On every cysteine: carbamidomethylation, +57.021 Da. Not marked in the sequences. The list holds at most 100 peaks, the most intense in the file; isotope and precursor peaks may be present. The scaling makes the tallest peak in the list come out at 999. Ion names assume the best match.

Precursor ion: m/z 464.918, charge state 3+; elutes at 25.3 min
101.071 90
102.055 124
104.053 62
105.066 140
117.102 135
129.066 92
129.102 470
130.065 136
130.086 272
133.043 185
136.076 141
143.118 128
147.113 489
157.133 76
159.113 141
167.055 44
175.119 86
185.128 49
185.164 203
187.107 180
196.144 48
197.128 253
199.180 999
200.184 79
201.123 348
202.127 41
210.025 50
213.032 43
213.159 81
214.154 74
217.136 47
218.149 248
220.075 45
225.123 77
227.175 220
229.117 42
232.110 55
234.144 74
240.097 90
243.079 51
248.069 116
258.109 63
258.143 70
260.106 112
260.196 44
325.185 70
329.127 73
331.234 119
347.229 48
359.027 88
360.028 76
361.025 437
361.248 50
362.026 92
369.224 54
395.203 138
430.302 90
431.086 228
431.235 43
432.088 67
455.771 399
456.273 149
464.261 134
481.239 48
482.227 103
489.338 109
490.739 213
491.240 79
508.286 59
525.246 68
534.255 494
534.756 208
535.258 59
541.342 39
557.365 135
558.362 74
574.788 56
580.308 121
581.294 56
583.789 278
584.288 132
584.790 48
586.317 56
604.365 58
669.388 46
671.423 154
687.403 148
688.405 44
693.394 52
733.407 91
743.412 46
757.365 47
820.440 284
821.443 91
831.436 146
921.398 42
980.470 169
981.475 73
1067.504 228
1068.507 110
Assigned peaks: a2 at 199.180 | y9++ at 534.255 | y1 at 147.113 | y1-H2O at 129.102 | y7 at 820.440 | y10++ at 583.789 | y1-NH3 at 130.086 | y9 at 1067.504 | b2 at 227.175 | y8++ at 490.739 | y9++ 13C at 534.756 | immonium C(cam) at 133.043 | y8 at 980.470 | y10++ 13C at 584.288 | immonium E at 102.055 | y9 13C at 1068.507 | y4 at 489.338 | y8-NH3++ at 482.227 | y6 at 733.407 | y7 13C at 821.443 | a2 13C at 200.184 | y8++ 13C at 491.240 | y8 13C at 981.475 | y9-H2O++ at 525.246 | y9++ 13C2 at 535.258 | y5 at 604.365 | y10-H2O++ at 574.788 | y3 at 361.248 | y10++ 13C2 at 584.790 | y2 at 260.196
Hits:
1) LIVSCSEDKTIK: 99%
Mods: only the fixed ones
Monoisotopic mass: 1391.7330 Da
Explained intensity: 44%
Protein: POC1 centriolar protein homolog B (POC1B, Q8TC44)
Species: Homo sapiens
Observed mass: 1391.732 Da
Stretches of unproven order: none

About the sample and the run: The sample was obtained from Homo sapiens. Conditions of this sample: material: ejaculated spermatozoa. Digestion: trypsin. Method used for fragmentation: HCD.